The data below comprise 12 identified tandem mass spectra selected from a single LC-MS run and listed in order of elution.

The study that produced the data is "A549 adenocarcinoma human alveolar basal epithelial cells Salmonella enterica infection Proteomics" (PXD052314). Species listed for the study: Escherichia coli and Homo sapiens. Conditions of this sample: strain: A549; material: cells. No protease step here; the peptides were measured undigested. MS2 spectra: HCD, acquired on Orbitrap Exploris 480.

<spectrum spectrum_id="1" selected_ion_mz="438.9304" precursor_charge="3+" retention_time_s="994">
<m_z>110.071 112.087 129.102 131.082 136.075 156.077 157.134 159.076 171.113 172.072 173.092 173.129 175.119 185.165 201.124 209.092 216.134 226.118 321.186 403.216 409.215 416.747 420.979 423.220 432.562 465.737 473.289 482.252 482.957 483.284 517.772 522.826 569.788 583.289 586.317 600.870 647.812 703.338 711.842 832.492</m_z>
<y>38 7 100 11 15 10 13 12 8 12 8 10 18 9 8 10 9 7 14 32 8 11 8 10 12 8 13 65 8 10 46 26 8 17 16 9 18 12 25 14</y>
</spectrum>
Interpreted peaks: 832.492 [y7] | 416.747 [y7^2] | 473.289 [y8^2 +L] | 522.826 [y9^2 +V] | 600.870 [y11^2 +GV] | 172.072 [b2 +NG] | 129.102 [y1-18]
Call: NGVVLATEKKQK
Chance of being right: 0.90
Modified residues: none; Calculated mass: 1313.7667 Da; Error: +2.0 ppm; Intensity explained: 27%; Bond coverage: 5 of 11; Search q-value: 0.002; Neutral mass: 1313.769 Da

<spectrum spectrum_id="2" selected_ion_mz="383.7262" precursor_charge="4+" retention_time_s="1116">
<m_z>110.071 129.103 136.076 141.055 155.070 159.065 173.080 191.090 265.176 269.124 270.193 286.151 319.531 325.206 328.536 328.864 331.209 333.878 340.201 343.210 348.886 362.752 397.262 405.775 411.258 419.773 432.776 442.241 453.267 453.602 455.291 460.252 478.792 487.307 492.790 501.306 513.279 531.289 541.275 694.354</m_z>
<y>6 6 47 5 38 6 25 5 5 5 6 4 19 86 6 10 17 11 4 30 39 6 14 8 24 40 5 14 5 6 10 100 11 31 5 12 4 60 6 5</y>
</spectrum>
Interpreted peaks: 331.209 [y3 +RVG] | 460.252 [y4 +E] | 531.289 [y5 +A] | 694.354 [y6 +Y] | 270.193 [b2 +RL] | 362.752 [b6^2] | 419.773 [b7^2 +N] | 501.306 [b8^2 +Y] | 453.267 [b11^3 +AER] | 442.241 [y4-18] | 513.279 [y5-18] | 411.258 [b7-17^2] | 492.790 [b8-17^2] | 286.151 [ER internal] | 136.076 [imm. Y] | 453.602 [b11^3 M+1]
Call: RLLRKGNYAERVG
Chance of being right: 0.99
Modified residues: none; Calculated mass: 1530.8743 Da; Error: +0.9 ppm; Intensity explained: 48%; Bond coverage: 7 of 12; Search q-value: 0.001; Neutral mass: 1530.876 Da

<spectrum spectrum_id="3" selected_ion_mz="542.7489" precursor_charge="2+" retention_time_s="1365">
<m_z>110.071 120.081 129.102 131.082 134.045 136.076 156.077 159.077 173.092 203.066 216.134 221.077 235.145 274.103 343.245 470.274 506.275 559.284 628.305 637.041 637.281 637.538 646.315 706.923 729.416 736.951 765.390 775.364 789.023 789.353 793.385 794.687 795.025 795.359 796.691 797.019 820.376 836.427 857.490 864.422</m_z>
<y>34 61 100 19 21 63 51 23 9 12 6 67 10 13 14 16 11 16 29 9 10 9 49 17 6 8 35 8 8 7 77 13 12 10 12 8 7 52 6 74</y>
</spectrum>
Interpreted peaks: 134.045 [y1 +D] | 221.077 [y2 +S] | 559.284 [b5] | 646.315 [b6 +S] | 793.385 [b7 +F] | 864.422 [b8 +A] | 203.066 [y2-18] | 274.103 [y3-18] | 628.305 [b6-18] | 765.390 [a7] | 836.427 [a8] | 131.082 [AS-28 internal] | 159.077 [AS internal] | 173.092 [TA internal] | 120.081 [imm. F]
Call: RTATESFASD
Chance of being right: 0.99
Modified residues: none; Calculated mass: 1083.4833 Da; Error: -0.0 ppm; Intensity explained: 55%; Bond coverage: 5 of 9; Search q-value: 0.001; Neutral mass: 1083.483 Da

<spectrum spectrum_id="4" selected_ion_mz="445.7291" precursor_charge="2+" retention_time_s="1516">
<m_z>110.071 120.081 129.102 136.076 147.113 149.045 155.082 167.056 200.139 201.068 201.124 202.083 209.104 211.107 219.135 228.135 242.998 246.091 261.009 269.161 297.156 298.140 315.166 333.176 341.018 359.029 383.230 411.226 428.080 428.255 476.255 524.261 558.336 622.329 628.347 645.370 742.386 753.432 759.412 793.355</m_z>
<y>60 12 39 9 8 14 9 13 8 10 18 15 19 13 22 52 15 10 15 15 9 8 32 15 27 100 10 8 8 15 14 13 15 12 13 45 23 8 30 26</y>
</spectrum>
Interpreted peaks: 558.336 [y5] | 645.370 [y6 +S] | 759.412 [y7 +N] | 246.091 [b2 +MN] | 228.135 [y2-18] | 628.347 [y6-17] | 742.386 [y7-17]
Call: MNSGVRLN
Chance of being right: 0.90
Modified residues: none; Calculated mass: 889.4440 Da; Error: -0.4 ppm; Intensity explained: 23%; Bond coverage: 3 of 7; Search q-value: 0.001; Neutral mass: 889.444 Da

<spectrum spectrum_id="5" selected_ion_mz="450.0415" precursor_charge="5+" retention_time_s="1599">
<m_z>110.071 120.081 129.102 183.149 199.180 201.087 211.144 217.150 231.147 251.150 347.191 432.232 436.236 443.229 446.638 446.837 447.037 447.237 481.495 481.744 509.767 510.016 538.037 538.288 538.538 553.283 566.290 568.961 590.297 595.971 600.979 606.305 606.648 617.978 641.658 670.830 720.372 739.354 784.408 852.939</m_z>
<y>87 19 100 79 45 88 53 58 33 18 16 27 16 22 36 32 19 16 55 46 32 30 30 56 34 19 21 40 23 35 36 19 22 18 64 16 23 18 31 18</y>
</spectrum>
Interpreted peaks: 347.191 [y3 +KEA] | 553.283 [y14^3] | 595.971 [y15^3 +Q] | 641.658 [y16^3 +H] | 211.144 [b2 +PL] | 231.147 [b4^2 +IH] | 600.979 [b15^3] | 201.087 [y2-18] | 566.290 [y5-17] | 183.149 [a2] | 446.638 [precursor-17^5] | 110.071 [imm. H] | 446.837 [precursor-17^5 M+1] | 447.037 [precursor-17^5 M+2] | 447.237 [precursor-17^5 M+3]
Call: PLIHQEGNRLYREGHVKEA
Chance of being right: 0.90
Modified residues: none; Calculated mass: 2245.1716 Da; Error: -0.2 ppm; Intensity explained: 44%; Bond coverage: 6 of 18; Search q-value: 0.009; Neutral mass: 2245.171 Da

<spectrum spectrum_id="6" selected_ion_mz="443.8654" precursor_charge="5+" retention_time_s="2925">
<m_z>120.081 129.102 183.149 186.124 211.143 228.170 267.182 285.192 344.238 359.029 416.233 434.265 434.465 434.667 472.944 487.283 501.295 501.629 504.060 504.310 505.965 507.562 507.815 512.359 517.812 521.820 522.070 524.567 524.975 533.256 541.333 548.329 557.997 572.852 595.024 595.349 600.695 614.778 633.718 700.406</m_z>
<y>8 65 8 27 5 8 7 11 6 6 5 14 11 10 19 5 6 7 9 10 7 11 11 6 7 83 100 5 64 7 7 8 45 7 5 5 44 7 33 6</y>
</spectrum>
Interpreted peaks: 472.944 [y13^3] | 505.965 [y14^3 +V] | 524.975 [y15^3 +G] | 557.997 [y16^3 +V] | 600.695 [y17^3 +K] | 633.718 [y18^3 +V] | 416.233 [b4] | 541.333 [y10-17^2] | 285.192 [GKV internal] | 120.081 [imm. F]
Call: MGKVKVGVNGFGRIGRLVTRA
Chance of being right: 0.90
Modified residues: none; Calculated mass: 2214.2895 Da; Error: +0.5 ppm; Intensity explained: 34%; Bond coverage: 6 of 20; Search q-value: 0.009; Neutral mass: 2214.291 Da

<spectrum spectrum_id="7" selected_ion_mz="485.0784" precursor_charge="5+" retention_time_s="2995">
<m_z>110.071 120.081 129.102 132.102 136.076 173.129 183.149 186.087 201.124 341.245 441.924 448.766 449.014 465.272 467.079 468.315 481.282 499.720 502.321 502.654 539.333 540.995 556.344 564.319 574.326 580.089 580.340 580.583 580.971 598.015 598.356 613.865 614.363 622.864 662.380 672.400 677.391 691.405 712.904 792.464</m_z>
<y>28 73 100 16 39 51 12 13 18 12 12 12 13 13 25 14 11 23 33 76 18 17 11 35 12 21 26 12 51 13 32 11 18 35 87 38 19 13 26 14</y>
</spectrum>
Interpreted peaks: 564.319 [y9^2] | 662.380 [y11^2 +PV] | 441.924 [y11^3] | 712.904 [y12^2 +T] | 598.356 [b5] | 580.340 [b5-18] | 120.081 [imm. F] | 136.076 [imm. Y]
Call: KVLEQLTGQTPVFSKARYTVR
Chance of being right: 0.90
Modified residues: none; Calculated mass: 2420.3540 Da; Error: +0.7 ppm; Intensity explained: 30%; Bond coverage: 4 of 20; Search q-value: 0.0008; Neutral mass: 2420.356 Da

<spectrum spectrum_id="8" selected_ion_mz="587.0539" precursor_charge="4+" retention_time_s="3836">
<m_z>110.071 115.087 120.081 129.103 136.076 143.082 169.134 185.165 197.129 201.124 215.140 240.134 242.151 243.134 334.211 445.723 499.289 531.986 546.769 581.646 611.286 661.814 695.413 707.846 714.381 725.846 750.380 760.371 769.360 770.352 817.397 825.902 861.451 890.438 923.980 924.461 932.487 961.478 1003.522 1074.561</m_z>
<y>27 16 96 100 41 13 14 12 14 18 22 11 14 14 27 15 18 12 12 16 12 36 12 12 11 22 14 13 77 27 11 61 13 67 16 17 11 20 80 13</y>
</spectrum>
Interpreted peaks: 546.769 [y9^2] | 611.286 [y10^2 +E] | 661.814 [y11^2 +T] | 725.846 [y12^2 +Q] | 769.360 [y13^2 +S] | 825.902 [y14^2 +L] | 243.134 [b2 +LE] | 499.289 [b4 +KQ] | 695.413 [b6 +PV] | 817.397 [y14-17^2] | 215.140 [a2]
Call: LEKQPVLSQTEARDLVERCM
Chance of being right: 0.90
Modified residues: none; Calculated mass: 2344.1879 Da; Error: -0.6 ppm; Intensity explained: 28%; Bond coverage: 8 of 19; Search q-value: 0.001; Neutral mass: 2344.186 Da

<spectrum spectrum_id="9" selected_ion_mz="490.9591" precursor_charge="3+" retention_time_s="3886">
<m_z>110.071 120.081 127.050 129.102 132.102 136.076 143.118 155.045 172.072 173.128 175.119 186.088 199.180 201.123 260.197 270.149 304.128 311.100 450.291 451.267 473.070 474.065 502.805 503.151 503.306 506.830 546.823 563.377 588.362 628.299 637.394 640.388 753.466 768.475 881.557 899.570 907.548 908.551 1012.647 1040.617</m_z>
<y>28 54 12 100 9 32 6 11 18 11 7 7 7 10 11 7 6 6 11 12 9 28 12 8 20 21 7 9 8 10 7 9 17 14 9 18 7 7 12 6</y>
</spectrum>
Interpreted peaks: 132.102 [y1 +L] | 260.197 [y2 +K] | 899.570 [y8] | 450.291 [y8^2] | 1012.647 [y9 +I] | 506.830 [y9^2] | 563.377 [y10^2 +I] | 172.072 [b2 +GN] | 881.557 [y8-18] | 155.045 [b2-17]
Call: GNSSIIADRIALKL
Chance of being right: 0.90
Modified residues: none; Calculated mass: 1469.8566 Da; Error: -0.8 ppm; Intensity explained: 21%; Bond coverage: 6 of 13; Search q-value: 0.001; Neutral mass: 1469.855 Da

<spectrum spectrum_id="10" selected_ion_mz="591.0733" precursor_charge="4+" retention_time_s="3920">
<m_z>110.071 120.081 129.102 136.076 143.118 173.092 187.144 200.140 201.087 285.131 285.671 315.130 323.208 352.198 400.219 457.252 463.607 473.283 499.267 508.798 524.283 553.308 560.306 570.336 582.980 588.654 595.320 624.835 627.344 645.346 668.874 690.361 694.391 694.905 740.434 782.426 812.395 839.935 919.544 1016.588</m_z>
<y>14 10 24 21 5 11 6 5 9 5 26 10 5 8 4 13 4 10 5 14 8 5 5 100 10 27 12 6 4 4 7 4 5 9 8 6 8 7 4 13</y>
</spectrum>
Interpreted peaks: 473.283 [y4] | 570.336 [y5 +P] | 285.671 [y5^2] | 201.087 [b2 +AE] | 315.130 [b3 +N] | 627.344 [b6 +IKA] | 740.434 [b7 +L] | 560.306 [b10^2 +IEH] | 624.835 [b11^2 +E] | 690.361 [b12^2 +M] | 839.935 [b15^2 +KNG] | 553.308 [y5-17] | 173.092 [a2] | 200.140 [KA internal] | 110.071 [imm. H]
Call: AENIKALIEHEMKNGIPANRI
Chance of being right: 0.99
Modified residues: none; Calculated mass: 2360.2634 Da; Error: +0.3 ppm; Intensity explained: 49%; Bond coverage: 10 of 20; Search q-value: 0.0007; Neutral mass: 2360.264 Da

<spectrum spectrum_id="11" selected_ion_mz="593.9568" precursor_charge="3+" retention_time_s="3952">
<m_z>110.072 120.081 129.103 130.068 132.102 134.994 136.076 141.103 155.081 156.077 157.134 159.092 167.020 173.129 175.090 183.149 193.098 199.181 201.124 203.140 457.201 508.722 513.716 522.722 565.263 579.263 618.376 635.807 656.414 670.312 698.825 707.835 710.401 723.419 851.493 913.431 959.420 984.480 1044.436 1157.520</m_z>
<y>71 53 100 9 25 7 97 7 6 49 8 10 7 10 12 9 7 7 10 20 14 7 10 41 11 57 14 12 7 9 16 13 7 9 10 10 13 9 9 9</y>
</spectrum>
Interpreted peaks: 132.102 [y1 +L] | 203.140 [y2 +A] | 457.201 [b8^2] | 1044.436 [b9 +M] | 522.722 [b9^2] | 1157.520 [b10 +L] | 579.263 [b10^2] | 635.807 [b11^2 +I] | 707.835 [b13^2 +SG] | 513.716 [b9-18^2] | 670.312 [b12-18^2] | 698.825 [b13-18^2] | 173.129 [IS-28 internal] | 201.124 [IS internal] | 110.072 [imm. H] | 136.076 [imm. Y]
Call: HGRSQMESMLISGYAL
Chance of being right: 0.90
Modified residues: none; Calculated mass: 1778.8444 Da; Error: +2.4 ppm; Intensity explained: 52%; Bond coverage: 7 of 15; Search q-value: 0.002; Neutral mass: 1778.849 Da

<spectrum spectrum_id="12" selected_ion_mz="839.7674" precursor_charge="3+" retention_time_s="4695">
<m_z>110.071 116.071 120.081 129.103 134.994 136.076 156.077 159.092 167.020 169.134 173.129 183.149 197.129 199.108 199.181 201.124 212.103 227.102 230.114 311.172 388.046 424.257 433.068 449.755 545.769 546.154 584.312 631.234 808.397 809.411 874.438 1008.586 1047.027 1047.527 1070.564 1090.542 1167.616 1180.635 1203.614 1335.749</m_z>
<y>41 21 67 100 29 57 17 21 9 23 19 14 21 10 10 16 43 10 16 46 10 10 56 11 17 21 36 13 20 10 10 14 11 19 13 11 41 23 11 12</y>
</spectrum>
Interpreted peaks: 874.438 [y8] | 1070.564 [y10 +PV] | 1167.616 [y11 +P] | 584.312 [y11^2] | 808.397 [b8] | 545.769 [b11^2 +PNA] | 1203.614 [b12 +L] | 110.071 [imm. H] | 120.081 [imm. F]
Call: HLSGIDANPNALFPPVEFPAPRGT
Chance of being right: 0.90
Modified residues: none; Calculated mass: 2516.2812 Da; Error: -0.3 ppm; Intensity explained: 27%; Bond coverage: 6 of 23; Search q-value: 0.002; Neutral mass: 2516.280 Da